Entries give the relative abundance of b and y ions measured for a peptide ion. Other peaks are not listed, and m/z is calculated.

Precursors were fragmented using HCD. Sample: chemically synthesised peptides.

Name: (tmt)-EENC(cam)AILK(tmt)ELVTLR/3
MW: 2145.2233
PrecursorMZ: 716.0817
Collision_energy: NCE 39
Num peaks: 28
175.119 100 y1
288.203 10 y2
359.213 34 b1
389.251 18 y3
488.255 23 b2
488.319 11 y4
544.355 10 y7^2
600.898 16 y8^2
601.403 41 y5
602.298 19 b3
657.440 10 y9^2
692.958 9 y10^2
708.900 32 b8^2
730.446 20 y6
762.329 20 b4
772.973 9 y11^2
773.421 71 b9^2
829.963 51 b10^2
833.366 38 b5
879.497 24 b11^2
894.516 19 y13^2
930.021 14 b12^2
946.450 22 b6
986.563 20 b13^2
1059.534 8 b7
1087.704 8 y7
1200.788 9 y8
1313.872 2 y9

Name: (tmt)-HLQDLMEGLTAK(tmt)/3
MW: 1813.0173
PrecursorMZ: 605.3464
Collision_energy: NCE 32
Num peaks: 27
274.684 4 y3^2
304.690 7 b3^2
331.226 1 y4^2
362.203 100 b4^2
367.229 9 b1
376.276 46 y1
418.745 68 b5^2
447.313 65 y2
480.313 10 b2
484.265 13 b6^2
548.361 96 y3
548.787 14 b7^2
577.297 33 b8^2
608.372 8 b3
633.839 1 b9^2
661.445 12 y4
684.363 2 b10^2
718.466 38 y5
723.399 37 b4
724.405 16 y11^2
836.483 42 b5
847.509 19 y6
967.523 13 b6
978.549 5 y7
1096.566 7 b7
1153.587 15 b8
1266.671 1 b9

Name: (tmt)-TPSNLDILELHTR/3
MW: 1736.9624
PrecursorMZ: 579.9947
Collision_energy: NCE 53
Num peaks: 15
175.119 27 y1
207.116 5 y3^2
276.167 17 y2
331.218 100 b1
413.226 12 y3
428.271 1 b2
515.303 22 b3
526.310 12 y4
612.341 2 y10^2
629.346 33 b4
655.352 7 y5
742.430 2 b5
768.436 5 y6
857.457 11 b6
881.520 1 y7

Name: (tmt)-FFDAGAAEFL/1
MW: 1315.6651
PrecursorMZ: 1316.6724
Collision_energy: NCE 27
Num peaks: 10
377.239 19 b1
524.307 21 b2
639.334 100 b3
710.371 35 b4
767.393 25 b5
838.430 56 b6
909.467 54 b7
940.441 3 y9
1038.509 84 b8
1185.578 49 b9

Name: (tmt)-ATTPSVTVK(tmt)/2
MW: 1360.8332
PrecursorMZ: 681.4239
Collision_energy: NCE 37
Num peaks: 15
301.207 37 b1
376.276 100 y1
402.255 45 b2
430.276 6 y6^2
475.344 13 y2
503.303 64 b3
576.392 38 y3
675.460 11 y4
762.492 10 y5
786.456 20 b6
859.545 72 y6
887.504 23 b7
960.593 18 y7
986.572 18 b8
1061.640 9 y8

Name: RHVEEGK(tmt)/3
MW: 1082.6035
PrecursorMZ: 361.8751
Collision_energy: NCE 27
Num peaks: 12
147.587 19 b2^2
197.121 13 b3^2
217.152 8 y2^2
261.643 23 b4^2
294.167 100 b2
326.164 4 b5^2
376.276 25 y1
393.236 33 b3
433.297 88 y2
522.278 20 b4
562.340 52 y3
691.382 18 y4

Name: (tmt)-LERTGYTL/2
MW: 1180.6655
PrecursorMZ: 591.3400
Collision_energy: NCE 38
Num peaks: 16
132.102 32 y1
233.150 100 y2
343.254 27 b1
365.226 10 b4^2
393.737 19 b5^2
396.213 3 y3
472.297 32 b2
475.269 29 b6^2
525.793 55 b7^2
554.282 1 y5
628.398 4 b3
710.383 21 y6
786.467 4 b5
839.426 22 y7
949.530 5 b6
1050.578 1 b7

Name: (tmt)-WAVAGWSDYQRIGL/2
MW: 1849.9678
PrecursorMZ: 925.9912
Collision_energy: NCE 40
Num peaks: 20
132.102 2 y1
189.123 3 y2
416.250 95 b1
458.309 13 y4
487.287 100 b2
586.367 60 y5
657.392 34 b4
714.414 41 b5
749.430 76 y6
775.391 4 b11^2
864.457 6 y7
900.493 5 b6
951.489 7 y8
987.525 4 b7
1102.552 26 b8
1137.569 4 y9
1194.590 12 y10
1265.615 18 b9
1364.696 12 y12
1435.733 15 y13